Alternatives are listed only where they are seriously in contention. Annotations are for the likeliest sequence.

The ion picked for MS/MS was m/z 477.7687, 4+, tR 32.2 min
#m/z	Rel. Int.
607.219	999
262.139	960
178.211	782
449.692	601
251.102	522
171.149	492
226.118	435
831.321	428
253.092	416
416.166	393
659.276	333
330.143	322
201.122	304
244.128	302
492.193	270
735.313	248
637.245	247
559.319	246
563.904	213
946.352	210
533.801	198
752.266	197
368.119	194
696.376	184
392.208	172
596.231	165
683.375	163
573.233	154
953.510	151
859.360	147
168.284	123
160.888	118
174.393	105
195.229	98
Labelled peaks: y6+ = 559.32, y7+ +H = 696.38, y8++ +S = 392.21, y10+ +GL = 953.51, y11++ +L = 533.80, y14++ +LAD = 683.38, y2-NH3+ = 201.12, a2+ = 171.15
Assignment: VVDKTLADLGLSHAGNVAK [90%]
Chemical formula: C83H142N24O27; Monoisotopic mass: 1907.0476 Da; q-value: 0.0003

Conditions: Peptides were produced with trypsin as the protease. These are HCD spectra acquired on Orbitrap Fusion Lumos.